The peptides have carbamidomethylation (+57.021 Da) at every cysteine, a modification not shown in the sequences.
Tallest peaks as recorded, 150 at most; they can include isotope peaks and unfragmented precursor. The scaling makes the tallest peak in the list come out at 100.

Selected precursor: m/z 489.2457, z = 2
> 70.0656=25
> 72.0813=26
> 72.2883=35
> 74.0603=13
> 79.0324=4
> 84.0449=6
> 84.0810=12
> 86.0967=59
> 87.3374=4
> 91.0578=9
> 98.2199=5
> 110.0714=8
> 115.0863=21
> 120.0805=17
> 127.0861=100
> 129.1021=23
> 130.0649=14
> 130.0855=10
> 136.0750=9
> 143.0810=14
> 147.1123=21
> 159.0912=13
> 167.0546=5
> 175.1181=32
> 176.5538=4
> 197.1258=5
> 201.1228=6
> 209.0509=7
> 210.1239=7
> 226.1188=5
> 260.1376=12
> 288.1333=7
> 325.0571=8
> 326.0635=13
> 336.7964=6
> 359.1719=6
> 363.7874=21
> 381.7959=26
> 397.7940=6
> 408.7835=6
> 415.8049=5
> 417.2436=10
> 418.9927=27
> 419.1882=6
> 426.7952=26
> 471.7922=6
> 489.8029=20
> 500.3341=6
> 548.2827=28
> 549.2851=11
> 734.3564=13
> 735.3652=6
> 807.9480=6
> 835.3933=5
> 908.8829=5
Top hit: AATWMLER
Posterior probability: 0.99
Elemental formula: C43H68N12O12S
Mass error: -3.3 ppm
Source protein: Squalene--hopene cyclase (shc, A0A0K2G895)
Protein's organism: Nitrospira moscoviensis
Measured neutral mass: 976.477 Da
Stretches of unproven order: L6-E7
Annotation:
175.1181,y1
417.2436,y3
548.2827,y4
734.3564,y5
143.0810,b2
359.1719,y5-NH3²⁺
226.1188,b3-H2O
115.0863,a2
74.0603,immonium T
84.0449,immonium E-H2O
86.0967,immonium L/I
159.0912,immonium W
549.2851,y4 isotope
735.3652,y5 isotope

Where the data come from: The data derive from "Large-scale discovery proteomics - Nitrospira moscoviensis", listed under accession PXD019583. Origin (species): Nitrospira moscoviensis. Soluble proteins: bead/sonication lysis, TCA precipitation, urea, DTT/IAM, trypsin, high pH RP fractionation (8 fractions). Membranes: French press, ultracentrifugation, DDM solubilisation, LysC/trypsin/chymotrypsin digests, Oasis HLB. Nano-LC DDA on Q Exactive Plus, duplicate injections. Recorded for this sample: run type: fraction series; strain: M-1; genome: NZ_CP011801.1; material: cells; medium: NOB mineral salts medium with nitrite; setting: membrane bioreactor, steady state; extract: soluble protein fraction, high pH reversed-phase fractionated; fraction: high pH fraction 8. The digest was prepared with trypsin.